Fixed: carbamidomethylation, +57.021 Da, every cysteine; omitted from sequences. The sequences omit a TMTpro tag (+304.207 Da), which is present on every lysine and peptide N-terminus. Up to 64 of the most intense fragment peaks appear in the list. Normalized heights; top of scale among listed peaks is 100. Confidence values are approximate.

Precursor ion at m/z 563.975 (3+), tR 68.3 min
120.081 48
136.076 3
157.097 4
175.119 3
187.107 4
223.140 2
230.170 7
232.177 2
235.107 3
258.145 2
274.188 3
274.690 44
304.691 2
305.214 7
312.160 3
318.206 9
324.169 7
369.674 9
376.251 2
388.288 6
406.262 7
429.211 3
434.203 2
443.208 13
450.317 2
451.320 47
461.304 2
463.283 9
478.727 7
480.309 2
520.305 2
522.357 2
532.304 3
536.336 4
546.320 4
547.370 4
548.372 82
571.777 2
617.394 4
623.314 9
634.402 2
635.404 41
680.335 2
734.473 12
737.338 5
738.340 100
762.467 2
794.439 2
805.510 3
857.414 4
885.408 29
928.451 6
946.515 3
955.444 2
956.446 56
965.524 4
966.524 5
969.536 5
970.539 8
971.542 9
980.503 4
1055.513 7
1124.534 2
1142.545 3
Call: TGCDFAVSPK, secure
Mods: only the fixed ones | Formula: C62[13C]14H122N14[15N]4O22S | Source protein: Succinyl-CoA:3-ketoacid coenzyme A transferase 1, mitochondrial (OXCT1, P55809) | Protein positions: 502-511 | Species: Homo sapiens | Precursor neutral mass: 1688.903 Da | Termini: one end was not made by the enzyme | Residues whose order the peaks leave open: none
Annotated peaks:
120.081 48 imm(F)
136.076 3 ?
157.097 4 ?
175.119 3 ?
187.107 4 internal VS
223.140 2 ?
230.170 7 ?
232.177 2 ?
235.107 3 ?
258.145 2 internal AVS
274.188 3 ?
274.690 44 y2²⁺
304.691 2 ?
305.214 7 whole tag
312.160 3 ?
318.206 9 y3²⁺
324.169 7 ?
369.674 9 ?
376.251 2 ?
388.288 6 ?
406.262 7 b1
429.211 3 ?
434.203 2 ?
443.208 13 ?
450.317 2 ?
451.320 47 y1
461.304 2 ?
463.283 9 b2
478.727 7 ?
480.309 2 ?
520.305 2 ?
522.357 2 ?
532.304 3 ?
536.336 4 ?
546.320 4 ?
547.370 4 ?
548.372 82 y2
571.777 2 ?
617.394 4 y3-H2O
623.314 9 b3
634.402 2 ?
635.404 41 y3
680.335 2 ?
734.473 12 y4
737.338 5 ?
738.340 100 b4
762.467 2 ?
794.439 2 ?
805.510 3 y5
857.414 4 a5
885.408 29 b5
928.451 6 a6
946.515 3 ?
955.444 2 ?
956.446 56 b6
965.524 4 ?
966.524 5 ?
969.536 5 ?
970.539 8 ?
971.542 9 ?
980.503 4 ?
1055.513 7 b7
1124.534 2 b8-H2O
1142.545 3 b8

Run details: Taxonomy: Homo sapiens. Sample conditions: strain: GSC456; material: glioblastoma stem cells; health: glioblastoma; fraction: 04. Enzyme: trypsin. Fragmentation by HCD; spectra measured on Orbitrap Fusion Lumos.